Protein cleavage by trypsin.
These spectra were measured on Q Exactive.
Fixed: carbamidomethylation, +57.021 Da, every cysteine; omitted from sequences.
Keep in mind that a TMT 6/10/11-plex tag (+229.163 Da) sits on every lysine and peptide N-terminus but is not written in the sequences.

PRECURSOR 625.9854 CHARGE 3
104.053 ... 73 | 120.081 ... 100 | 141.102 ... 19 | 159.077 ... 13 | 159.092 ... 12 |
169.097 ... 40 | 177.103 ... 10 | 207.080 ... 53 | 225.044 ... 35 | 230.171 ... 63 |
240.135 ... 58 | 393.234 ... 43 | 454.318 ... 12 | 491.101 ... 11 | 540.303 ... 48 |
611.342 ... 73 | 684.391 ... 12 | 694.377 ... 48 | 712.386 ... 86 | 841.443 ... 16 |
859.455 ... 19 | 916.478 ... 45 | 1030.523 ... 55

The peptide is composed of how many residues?
It has 16 residues.

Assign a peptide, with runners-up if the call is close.
YFATFGNLSSPAAIMG [99%]

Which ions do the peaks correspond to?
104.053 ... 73 immonium M | 120.081 ... 100 immonium F | 141.102 ... 19 PA-CO internal | 159.077 ... 13 ? | 159.092 ... 12 ? |
169.097 ... 40 PA internal | 177.103 ... 10 ? | 207.080 ... 53 y2 | 225.044 ... 35 ? | 230.171 ... 63 intact tag |
240.135 ... 58 PAA internal | 393.234 ... 43 b1 | 454.318 ... 12 ? | 491.101 ... 11 ? | 540.303 ... 48 b2 |
611.342 ... 73 b3 | 684.391 ... 12 a4 | 694.377 ... 48 b4-H2O | 712.386 ... 86 b4 | 841.443 ... 16 b5-H2O |
859.455 ... 19 b5 | 916.478 ... 45 b6 | 1030.523 ... 55 b7

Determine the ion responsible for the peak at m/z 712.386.
The peak at m/z 712.386 is b4: the first 4 residues (YFAT), charge 1+.

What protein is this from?
Hemoglobin subunit beta-1 (ba1, Q90486), residues 42 to 57 (other genes whose proteins hold it: 1).

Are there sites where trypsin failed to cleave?
The peptide contains none.

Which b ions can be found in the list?
b1, b2, b3, b4, b5, b6 and b7.